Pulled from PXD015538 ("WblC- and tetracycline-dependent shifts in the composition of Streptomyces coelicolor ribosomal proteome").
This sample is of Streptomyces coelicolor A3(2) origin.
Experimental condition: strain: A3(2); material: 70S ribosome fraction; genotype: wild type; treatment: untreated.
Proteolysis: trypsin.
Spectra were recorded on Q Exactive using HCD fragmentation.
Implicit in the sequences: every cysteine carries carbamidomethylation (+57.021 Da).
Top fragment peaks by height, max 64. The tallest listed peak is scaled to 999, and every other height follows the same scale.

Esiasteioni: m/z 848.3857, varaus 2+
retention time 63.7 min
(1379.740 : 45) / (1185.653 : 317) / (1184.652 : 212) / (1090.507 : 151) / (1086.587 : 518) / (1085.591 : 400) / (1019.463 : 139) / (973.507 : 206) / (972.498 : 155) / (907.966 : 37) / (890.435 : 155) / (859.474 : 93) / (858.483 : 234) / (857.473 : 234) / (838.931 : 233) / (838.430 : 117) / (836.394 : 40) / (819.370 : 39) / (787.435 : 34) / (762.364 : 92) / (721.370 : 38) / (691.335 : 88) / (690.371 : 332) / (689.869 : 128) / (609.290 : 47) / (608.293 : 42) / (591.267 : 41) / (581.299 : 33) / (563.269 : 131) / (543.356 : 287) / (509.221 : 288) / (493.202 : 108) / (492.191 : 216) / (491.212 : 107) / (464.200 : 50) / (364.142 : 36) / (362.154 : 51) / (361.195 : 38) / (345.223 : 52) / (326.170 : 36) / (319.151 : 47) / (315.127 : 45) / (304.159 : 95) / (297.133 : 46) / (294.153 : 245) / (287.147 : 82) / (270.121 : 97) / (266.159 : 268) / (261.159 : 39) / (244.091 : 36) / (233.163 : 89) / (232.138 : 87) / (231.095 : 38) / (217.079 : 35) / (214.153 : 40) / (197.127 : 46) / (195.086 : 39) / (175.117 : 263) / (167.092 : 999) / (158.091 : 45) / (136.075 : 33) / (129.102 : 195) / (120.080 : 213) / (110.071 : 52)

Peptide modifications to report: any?
No reportable modification.

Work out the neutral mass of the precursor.
It comes to 1694.757 Da, via (m/z − 1.00728) × 2.

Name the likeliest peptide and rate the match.
LFDTEAEQAQAMWR
Reliability: 99%

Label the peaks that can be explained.
175.117 is y1, 361.195 is y2, 563.269 is y4, 691.335 is y5, 762.364 is y6, 890.435 is y7, 1019.463 is y8, 1090.507 is y9, 261.159 is b2, 158.091 is y1-NH3, 233.163 is a2, 120.080 is imm(F)

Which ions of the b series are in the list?
b2.

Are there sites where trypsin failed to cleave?
Missed cleavages: none.

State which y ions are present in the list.
y1, y2, y4, y5, y6, y7, y8 and y9.

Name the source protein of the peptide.
RNA helicase (hrpA, Q9RKJ4), residues 1081 to 1094.